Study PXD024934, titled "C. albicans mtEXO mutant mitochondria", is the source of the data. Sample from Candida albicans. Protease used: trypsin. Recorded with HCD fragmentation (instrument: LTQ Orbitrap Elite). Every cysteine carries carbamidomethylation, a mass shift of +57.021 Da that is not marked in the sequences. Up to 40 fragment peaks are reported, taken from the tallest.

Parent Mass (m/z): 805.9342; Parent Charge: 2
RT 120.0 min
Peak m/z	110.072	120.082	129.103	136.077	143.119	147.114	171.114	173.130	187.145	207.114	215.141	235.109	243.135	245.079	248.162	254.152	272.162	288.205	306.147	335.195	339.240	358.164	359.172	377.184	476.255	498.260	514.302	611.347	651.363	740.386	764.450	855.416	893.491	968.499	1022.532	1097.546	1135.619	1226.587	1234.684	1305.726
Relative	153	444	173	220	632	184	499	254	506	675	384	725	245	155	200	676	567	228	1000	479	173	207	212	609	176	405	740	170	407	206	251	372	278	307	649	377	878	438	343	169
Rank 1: SFAAVIEELHPELR [99%]
Formula: C73H115N19O22 | Theoretical neutral mass: 1609.8464 Da | Error: +4.6 ppm | Share of listed intensity explained: 62% | Protein's organism: Candida albicans | Measured neutral mass: 1609.854 Da
Annotated peaks: 110.072 [imm. H] | 120.082 [imm. F] | 143.119 [internal AV-CO] | 171.114 [internal AV] | 207.114 [a2] | 215.141 [internal IE-CO] | 235.109 [b2] | 243.135 [internal IE] | 288.205 [y2] | 306.147 [b3] | 359.172 [b4-H2O] | 377.184 [b4] | 476.255 [b5] | 514.302 [y4] | 651.363 [y5] | 764.450 [y6] | 893.491 [y7] | 1022.532 [y8] | 1135.619 [y9] | 1234.684 [y10] | 1305.726 [y11]